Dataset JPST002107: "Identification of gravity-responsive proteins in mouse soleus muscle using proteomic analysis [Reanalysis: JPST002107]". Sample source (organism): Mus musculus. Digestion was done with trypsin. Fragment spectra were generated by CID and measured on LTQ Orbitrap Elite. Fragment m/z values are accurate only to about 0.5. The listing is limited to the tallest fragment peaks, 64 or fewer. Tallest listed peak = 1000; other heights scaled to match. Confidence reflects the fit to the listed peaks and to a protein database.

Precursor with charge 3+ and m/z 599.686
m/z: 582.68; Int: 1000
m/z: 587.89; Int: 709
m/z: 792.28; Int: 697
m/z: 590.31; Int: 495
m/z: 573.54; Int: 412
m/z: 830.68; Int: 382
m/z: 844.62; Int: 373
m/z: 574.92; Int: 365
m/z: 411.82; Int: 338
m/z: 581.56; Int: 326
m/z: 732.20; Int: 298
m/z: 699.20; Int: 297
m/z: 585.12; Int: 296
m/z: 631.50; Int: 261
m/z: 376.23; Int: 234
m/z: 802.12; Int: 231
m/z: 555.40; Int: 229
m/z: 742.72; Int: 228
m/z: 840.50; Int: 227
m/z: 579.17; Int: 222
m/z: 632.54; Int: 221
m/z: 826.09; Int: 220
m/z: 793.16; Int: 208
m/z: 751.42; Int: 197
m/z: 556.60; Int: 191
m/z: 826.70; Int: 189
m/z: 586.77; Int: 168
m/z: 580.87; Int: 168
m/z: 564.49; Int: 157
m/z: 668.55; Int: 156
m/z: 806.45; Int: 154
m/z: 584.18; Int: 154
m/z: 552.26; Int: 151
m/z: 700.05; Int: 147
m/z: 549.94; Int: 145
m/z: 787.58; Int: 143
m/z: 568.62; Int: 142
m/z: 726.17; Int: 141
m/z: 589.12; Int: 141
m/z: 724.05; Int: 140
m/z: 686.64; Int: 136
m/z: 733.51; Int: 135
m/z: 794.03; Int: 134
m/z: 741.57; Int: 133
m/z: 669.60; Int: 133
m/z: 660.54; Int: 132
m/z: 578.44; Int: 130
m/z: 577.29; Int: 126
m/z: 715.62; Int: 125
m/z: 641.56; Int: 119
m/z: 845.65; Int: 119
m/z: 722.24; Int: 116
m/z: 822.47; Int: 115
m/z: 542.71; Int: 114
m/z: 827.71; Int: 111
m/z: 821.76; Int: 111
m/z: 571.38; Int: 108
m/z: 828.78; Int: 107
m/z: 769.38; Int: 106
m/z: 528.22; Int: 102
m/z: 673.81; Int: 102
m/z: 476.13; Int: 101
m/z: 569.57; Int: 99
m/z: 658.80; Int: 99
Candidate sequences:
- HGC(+57.02)TVLTALGTILKK(+57.02)K (prob. 0.70)
- HGC(+57.02)TVLTALGTILK(+57.02)KK (prob. 0.20)
These differ only in where the modification sits.
From protein: Myoglobin (Mb, P04247); Position in protein: 65-80; Neutral mass: 1796.036 Da
Peak annotations under the best match: y4 at 573.54 | y15++ at 830.68 | y7 at 844.62 | b8-H2O++ at 411.82 | y14++ at 802.12 | b5 or y4-H2O at 555.40 | b8 at 840.50 | b15++ at 826.09 | b6 or y5-H2O at 668.55 | y6 at 787.58 | y5 at 686.64 | b14++ at 733.51 | y7 isotope at 845.65 | y13++ at 722.24 | b7 at 769.38